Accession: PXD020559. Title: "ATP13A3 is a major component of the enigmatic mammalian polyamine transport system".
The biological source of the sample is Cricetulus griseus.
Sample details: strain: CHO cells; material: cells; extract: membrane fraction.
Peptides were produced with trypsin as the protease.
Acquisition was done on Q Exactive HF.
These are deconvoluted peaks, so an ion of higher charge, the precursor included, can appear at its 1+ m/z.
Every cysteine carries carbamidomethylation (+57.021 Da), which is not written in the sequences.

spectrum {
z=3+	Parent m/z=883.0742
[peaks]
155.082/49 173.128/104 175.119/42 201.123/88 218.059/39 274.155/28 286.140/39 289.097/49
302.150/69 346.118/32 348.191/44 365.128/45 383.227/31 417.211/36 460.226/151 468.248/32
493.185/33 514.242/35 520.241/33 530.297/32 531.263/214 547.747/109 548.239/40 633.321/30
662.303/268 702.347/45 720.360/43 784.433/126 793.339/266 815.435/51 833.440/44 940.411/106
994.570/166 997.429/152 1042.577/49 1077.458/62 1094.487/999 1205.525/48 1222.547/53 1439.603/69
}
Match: SLFSLGDIVEFGCQPGFMMAGNNR
Certainty: secure
Other contenders: n/a
PTMs: only the fixed ones; Cleavages seen: 14 of 23; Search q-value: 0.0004; Protein: Complement component receptor 1-like protein (Cr1l, A0A9J7G080); Protein positions: 253-276; Organism: Cricetulus griseus; Observed mass: 2646.201 Da; Stretches of unproven order: S1-L2, S4-D7, V9-F11, G12-C13, G21-N23
Annotated peaks:
int PG	155.082
a2	173.128
y1	175.119
b2	201.123
int GC	218.059
int LGD	286.140
int CQ	289.097
int PGF	302.150
int GCQ	346.118
b3	348.191
int FGC	365.128
b4-H2O	417.211
y4	460.226
int FGCQ	493.185
b5-H2O	530.297
y5	531.263
y10(2+)	547.747
y6	662.303
b7-H2O	702.347
b7	720.360
y7	793.339
b8-H2O	815.435
b8	833.440
y8	940.411
y9	997.429
y10-NH3	1077.458
y10	1094.487
y11-NH3	1205.525
y11	1222.547
y13	1439.603